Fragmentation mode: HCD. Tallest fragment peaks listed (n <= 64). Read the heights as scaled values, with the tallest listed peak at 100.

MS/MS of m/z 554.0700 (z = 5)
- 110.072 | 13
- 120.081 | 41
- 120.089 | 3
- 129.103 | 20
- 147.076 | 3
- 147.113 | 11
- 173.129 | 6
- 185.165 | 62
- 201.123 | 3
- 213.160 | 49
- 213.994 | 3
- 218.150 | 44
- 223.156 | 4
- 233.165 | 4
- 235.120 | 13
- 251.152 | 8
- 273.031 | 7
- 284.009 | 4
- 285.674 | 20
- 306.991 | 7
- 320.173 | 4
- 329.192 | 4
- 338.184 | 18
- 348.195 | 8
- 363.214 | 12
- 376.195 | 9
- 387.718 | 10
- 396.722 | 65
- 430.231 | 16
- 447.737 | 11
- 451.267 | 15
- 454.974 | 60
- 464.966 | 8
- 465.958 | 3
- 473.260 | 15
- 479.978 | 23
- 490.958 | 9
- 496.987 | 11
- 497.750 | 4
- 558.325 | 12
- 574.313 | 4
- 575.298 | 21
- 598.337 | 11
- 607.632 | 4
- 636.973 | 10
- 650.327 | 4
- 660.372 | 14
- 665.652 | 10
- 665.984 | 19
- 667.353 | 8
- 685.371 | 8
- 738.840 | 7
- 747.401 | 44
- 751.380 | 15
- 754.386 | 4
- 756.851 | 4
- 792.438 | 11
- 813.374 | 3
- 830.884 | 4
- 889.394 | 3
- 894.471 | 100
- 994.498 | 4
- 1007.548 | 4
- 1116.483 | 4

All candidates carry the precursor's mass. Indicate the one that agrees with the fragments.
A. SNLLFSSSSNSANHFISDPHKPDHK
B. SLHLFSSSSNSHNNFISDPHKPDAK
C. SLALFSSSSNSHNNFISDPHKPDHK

Answer: B
b and y ions matched in the spectrum: 1 for A, 17 for B and 3 for C.

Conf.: very high, 99%
Fragment ions:
  110.072 H immonium
  120.081 F immonium
  129.103 y1-H2O
  147.113 y1
  173.129 a2
  201.123 b2
  218.150 y2
  320.173 b3-H2O
  338.184 b3
  348.195 y6++
  363.214 int(PHK)
  387.718 y7-H2O++
  396.722 y7++
  430.231 y4
  451.267 b4
  497.750 y9++
  558.325 y5
  575.298 int(PHKPD)
  598.337 b5
  607.632 y16+++
  665.652 y18+++
  665.984 y18+++ isotope
  667.353 b6-H2O
  685.371 b6
  754.386 b7-H2O
  756.851 b14++
  792.438 y7
  994.498 y9